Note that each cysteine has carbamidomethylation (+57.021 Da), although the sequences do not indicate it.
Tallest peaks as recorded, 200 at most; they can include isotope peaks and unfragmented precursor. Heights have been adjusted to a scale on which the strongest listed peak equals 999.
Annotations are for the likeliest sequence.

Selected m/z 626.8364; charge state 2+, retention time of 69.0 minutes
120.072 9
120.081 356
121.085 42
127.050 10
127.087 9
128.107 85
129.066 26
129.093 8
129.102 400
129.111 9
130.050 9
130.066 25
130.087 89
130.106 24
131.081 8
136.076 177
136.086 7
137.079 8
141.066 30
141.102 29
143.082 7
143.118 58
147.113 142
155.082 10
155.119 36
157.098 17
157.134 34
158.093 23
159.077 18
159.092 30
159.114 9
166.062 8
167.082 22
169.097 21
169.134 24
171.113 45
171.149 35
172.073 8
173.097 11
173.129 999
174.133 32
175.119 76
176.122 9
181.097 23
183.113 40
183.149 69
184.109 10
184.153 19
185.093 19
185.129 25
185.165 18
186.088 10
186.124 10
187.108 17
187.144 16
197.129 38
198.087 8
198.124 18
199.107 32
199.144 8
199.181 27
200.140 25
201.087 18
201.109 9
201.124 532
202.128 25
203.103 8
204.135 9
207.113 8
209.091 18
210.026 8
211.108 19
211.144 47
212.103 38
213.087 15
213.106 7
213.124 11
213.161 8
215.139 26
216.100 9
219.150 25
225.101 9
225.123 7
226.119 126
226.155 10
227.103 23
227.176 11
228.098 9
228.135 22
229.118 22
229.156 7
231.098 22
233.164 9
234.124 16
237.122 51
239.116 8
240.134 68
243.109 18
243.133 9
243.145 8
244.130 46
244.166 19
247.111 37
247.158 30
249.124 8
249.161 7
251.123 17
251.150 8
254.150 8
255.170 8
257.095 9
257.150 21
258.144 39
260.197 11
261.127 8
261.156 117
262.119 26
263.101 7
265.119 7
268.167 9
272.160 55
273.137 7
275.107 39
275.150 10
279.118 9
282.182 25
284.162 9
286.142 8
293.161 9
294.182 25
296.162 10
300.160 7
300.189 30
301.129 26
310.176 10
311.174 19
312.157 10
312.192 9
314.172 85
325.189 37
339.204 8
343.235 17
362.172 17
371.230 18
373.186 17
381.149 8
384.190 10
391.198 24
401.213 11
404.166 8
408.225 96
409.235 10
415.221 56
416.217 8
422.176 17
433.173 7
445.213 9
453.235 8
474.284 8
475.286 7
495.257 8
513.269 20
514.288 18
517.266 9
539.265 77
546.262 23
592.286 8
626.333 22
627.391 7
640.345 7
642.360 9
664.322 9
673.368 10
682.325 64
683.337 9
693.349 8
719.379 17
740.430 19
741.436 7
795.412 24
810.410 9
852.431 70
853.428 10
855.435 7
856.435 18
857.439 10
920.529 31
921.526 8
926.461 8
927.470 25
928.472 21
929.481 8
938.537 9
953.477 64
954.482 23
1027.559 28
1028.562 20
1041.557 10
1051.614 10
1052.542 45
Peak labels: 147.113 is y1 +K | 261.156 is y2 +N | 408.225 is y3 +F | 539.265 is y4 +M | 682.325 is y5 +E[+14.0157] | 795.412 is y6 +I | 852.431 is y7 +G | 953.477 is y8 +T | 1052.542 is y9 +V | 201.124 is b2 +TV | 300.189 is b3 +V | 129.102 is y1-H2O | 130.087 is y1-NH3 | 243.145 is y2-H2O | 244.130 is y2-NH3 | 391.198 is y3-NH3 | 183.113 is b2-H2O | 282.182 is b3-H2O | 173.129 is a2 | 131.081 is internal TG-CO | 141.066 is internal TG-H2O | 143.118 is internal GI-CO | 159.077 is internal TG | 171.113 is internal GI | 171.149 is internal VV-CO | 199.144 is internal VV | 229.156 is internal IE[+14.0157]-CO | 234.124 is internal FN-CO | 240.134 is internal VTG-H2O | 247.111 is internal E[+14.0157]M-CO | 251.123 is internal MF-CO | 254.150 is internal TGI-H2O | 257.095 is internal E[+14.0157]M-H2O | 257.150 is internal IE[+14.0157] | 258.144 is internal VTG | 262.119 is internal FN | 272.160 is internal TGI | 275.107 is internal E[+14.0157]M | 279.118 is internal MF | 296.162 is internal GIE[+14.0157]-H2O | 314.172 is internal GIE[+14.0157] | 371.230 is internal VTGI | 404.166 is internal E[+14.0157]MF-H2O | 415.221 is internal TGIE[+14.0157] | 422.176 is internal E[+14.0157]MF | 445.213 is internal GIE[+14.0157]M | 120.081 is immonium F | 121.085 is immonium F iso1 | 174.133 is a2 iso1 | 202.128 is b2 iso1 | 853.428 is y7 iso1 | 954.482 is y8 iso1
Peptide matches:
1. TVVTGIE[+14.0157]MFNK | 0.90
PTMs: methylation on E7; Error: +3.9 ppm; Explained intensity: 61%; Cleavages seen: 9 of 10; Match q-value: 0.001; From protein: Elongation factor Tu (tuf, Q73PN3)

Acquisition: The sample was prepared from Treponema denticola ATCC 35405. The sample: strain: ATCC 35405. The digest was prepared with trypsin. The instrument in this experiment was Q Exactive; ions were fragmented by HCD.